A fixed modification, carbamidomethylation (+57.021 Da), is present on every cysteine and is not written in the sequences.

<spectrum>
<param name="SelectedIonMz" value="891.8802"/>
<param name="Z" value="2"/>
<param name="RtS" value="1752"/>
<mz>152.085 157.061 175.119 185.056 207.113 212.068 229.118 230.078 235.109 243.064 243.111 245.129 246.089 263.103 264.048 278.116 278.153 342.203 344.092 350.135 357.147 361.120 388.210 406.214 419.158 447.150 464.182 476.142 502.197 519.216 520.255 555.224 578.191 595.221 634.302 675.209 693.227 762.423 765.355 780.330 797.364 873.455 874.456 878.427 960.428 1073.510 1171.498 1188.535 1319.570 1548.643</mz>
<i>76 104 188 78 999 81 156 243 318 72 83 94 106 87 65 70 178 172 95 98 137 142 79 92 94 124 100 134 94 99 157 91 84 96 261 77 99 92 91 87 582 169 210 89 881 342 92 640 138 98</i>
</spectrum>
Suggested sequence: SFDNMDIYYNNQMK
Reliability: 0.99
Elemental formula: C77H111N19O26S2
Calculated monoisotopic mass: 1781.7389 Da
Error: +3.9 ppm
Intensity explained: 74%
Cleavages seen: 11 of 13
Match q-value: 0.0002
Neutral mass: 1781.746 Da
Order not fixed by the main ion series: S1-F2, M13-K14
Peak annotations: 207.113 (a2) | 960.428 (y7) | 1188.535 (y9) | 797.364 (y6) | 1073.510 (y8) | 235.109 (b2) | 634.302 (y5) | 230.078 (int. DN) | 278.153 (y2) | 520.255 (y4) | 229.118 (int. DI) | 361.120 (int. DNM) | 1319.570 (y10) | 476.142 (int. DNMD) | 447.150 (b4-17) | 246.089 (int. NM) | 464.182 (b4) | 693.227 (b6-17) | 1548.643 (y12) | 350.135 (b3) | 595.221 (b5) | 1171.498 (y9-17) | 406.214 (y3) | 555.224 (int. YYNN) | 780.330 (y6-17) | 263.103 (int. FD) | 578.191 (b5-17) | 243.111 (int. NQ) | 278.116 (int. YN)

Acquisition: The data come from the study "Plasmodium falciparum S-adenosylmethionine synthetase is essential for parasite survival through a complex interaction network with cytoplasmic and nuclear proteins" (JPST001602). The sample: organism: Plasmodium falciparum; strain: NF54; extract: streptavidin pull-down of biotinylated proteins; method: nanoLC-MS/MS Orbitrap Exploris 480 DDA positive mode. The sample was digested using trypsin. Fragmentation type: HCD.